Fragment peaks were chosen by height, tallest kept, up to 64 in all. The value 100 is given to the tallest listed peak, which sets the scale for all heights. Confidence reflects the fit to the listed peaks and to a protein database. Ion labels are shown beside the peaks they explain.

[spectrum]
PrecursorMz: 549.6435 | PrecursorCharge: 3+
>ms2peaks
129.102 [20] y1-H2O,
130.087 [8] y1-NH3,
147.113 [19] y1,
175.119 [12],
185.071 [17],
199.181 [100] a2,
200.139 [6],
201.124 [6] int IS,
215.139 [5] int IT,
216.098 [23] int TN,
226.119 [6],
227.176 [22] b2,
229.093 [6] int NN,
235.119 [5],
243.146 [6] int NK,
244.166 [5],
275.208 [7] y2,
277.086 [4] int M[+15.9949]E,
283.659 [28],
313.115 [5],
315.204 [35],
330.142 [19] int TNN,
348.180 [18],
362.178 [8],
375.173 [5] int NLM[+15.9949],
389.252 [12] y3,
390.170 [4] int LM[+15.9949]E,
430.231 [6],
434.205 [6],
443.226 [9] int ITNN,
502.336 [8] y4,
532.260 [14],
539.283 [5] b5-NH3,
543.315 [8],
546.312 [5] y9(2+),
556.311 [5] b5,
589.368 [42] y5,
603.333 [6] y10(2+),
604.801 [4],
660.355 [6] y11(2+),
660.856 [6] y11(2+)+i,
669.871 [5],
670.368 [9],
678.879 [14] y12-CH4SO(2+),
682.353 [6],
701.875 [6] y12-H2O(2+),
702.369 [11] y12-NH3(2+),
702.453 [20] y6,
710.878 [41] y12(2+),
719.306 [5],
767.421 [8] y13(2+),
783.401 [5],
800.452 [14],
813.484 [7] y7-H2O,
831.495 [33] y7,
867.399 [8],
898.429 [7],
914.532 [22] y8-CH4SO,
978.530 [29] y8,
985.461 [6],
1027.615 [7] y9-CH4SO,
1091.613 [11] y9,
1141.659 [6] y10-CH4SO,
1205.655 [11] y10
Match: LITNNLM[+15.9949]EISLNKK
Probability: 0.99
Alternative assignments: -
Modified residues: oxidation on M7; Elemental formula: C71H127N19O23S; Calculated mass: 1645.9073 Da; Mass error: +0.8 ppm; Share of listed intensity explained: 70%; Backbone bonds with an ion: 13 of 13; Residues the ladder does not order: none

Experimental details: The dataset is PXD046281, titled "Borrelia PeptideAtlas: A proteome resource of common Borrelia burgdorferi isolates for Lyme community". Biological source: Borreliella burgdorferi. Experimental condition: run type: fraction series; strain: B31-5A4; extract: total proteome, high pH reversed-phase fractionation; fraction: fraction 2.